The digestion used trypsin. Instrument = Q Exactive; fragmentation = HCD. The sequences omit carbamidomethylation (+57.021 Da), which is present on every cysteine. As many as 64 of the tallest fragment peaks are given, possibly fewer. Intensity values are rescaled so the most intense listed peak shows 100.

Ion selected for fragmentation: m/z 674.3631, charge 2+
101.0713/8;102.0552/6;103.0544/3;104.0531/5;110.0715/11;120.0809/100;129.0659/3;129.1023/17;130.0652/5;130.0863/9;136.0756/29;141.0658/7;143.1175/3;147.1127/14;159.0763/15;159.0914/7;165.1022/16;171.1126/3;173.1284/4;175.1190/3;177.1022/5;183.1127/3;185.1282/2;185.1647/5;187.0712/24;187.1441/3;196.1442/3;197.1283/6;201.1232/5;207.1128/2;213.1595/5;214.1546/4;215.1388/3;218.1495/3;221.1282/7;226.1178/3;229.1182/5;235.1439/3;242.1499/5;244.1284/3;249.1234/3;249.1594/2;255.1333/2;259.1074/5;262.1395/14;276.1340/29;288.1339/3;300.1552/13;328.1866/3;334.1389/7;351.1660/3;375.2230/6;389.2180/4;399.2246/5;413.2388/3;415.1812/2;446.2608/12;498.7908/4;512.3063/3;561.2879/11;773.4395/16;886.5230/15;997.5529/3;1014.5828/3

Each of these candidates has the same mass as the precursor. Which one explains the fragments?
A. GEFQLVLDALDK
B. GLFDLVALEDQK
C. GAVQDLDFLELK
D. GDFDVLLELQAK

Best fit: A

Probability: 0.99
Ions assigned:
147.1127,y1
262.1395,y2
375.2230,y3
446.2608,y4
561.2879,y5
773.4395,y7
886.5230,y8
1014.5828,y9
187.0712,b2
334.1389,b3
129.1023,y1-H2O
130.0863,y1-NH3
244.1284,y2-H2O
997.5529,y9-NH3
498.7908,y9-H2O++
159.0763,a2
185.1282,internal AL
185.1647,internal LV-CO
201.1232,internal LD-CO
213.1595,internal LV
214.1546,internal QL-CO
229.1182,internal LD
242.1499,internal QL
276.1340,internal FQ
300.1552,internal LDA
328.1866,internal VLD
389.2180,internal FQL
399.2246,internal VLDA
413.2388,internal LDAL
415.1812,internal DALD
101.0713,Imm-Q
102.0552,Imm-E
120.0809,Imm-F